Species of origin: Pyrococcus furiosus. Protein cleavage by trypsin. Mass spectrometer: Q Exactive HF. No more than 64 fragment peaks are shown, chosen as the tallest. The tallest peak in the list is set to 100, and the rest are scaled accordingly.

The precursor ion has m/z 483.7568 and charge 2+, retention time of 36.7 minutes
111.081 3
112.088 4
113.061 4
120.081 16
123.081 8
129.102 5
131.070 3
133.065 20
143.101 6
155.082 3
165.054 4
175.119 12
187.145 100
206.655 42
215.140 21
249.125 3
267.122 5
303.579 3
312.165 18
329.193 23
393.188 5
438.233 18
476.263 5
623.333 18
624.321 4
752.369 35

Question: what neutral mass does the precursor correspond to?
The value is 965.499 Da, the product of (m/z − 1.00728) and 2.

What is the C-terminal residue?
Arginine, written R.

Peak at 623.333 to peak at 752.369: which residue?
The gap is 129.036, which matches glutamate (E), residue mass 129.043.

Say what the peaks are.
112.088 R-NH3 immonium
120.081 F immonium
155.082 PG internal
175.119 y1
187.145 a2
215.140 b2
312.165 y5²⁺
329.193 y3
476.263 y4
623.333 y5
752.369 y6

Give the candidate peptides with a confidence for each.
TLEFFPGR
Match probability: 0.99